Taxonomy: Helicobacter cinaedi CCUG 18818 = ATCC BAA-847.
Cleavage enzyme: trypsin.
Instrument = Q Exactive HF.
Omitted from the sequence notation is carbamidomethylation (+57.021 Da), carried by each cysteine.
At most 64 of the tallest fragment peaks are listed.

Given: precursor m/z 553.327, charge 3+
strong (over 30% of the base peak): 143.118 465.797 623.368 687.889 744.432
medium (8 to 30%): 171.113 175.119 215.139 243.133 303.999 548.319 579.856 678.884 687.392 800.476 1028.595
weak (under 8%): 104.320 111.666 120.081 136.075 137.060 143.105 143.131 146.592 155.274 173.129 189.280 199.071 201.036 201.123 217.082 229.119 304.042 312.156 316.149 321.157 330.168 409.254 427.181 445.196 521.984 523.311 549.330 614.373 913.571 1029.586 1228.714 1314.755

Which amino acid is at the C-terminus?
Residue: arginine (R).

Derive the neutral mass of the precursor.
1656.959 Da, calculated as (m/z − 1.00728) × 3.

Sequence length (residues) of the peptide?
Residue count: 14.

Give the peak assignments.
136.075 → imm(Y)
143.118 → a2
171.113 → b2
173.129 → internal-SL-CO
175.119 → y1
199.071 → internal-ES-H2O
201.123 → internal-SL
215.139 → internal-IE-CO
217.082 → internal-ES
229.119 → internal-LD
243.133 → internal-IE
312.156 → internal-IES-H2O
316.149 → internal-SLD
321.157 → y2-NH3
330.168 → internal-IES
409.254 → y6 2+
465.797 → y7 2+
523.311 → y8 2+
548.319 → y4
579.856 → y9 2+
623.368 → y10 2+
678.884 → y11-H2O 2+
687.392 → y5-NH3
687.889 → y11 2+
744.432 → y12 2+
800.476 → y6-NH3
1028.595 → y8-NH3
1228.714 → y10-NH3

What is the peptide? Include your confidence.
GIIESLDLLRPIYR, high

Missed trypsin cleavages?
None were missed.

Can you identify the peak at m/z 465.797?
The ion y7 2+ gives the peak at m/z 465.797; it corresponds to the last 7 residues (LLRPIYR), charge 2+.

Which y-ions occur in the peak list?
y1, y4, y6, y7, y8, y9, y10, y11 and y12.

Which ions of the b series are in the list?
b2.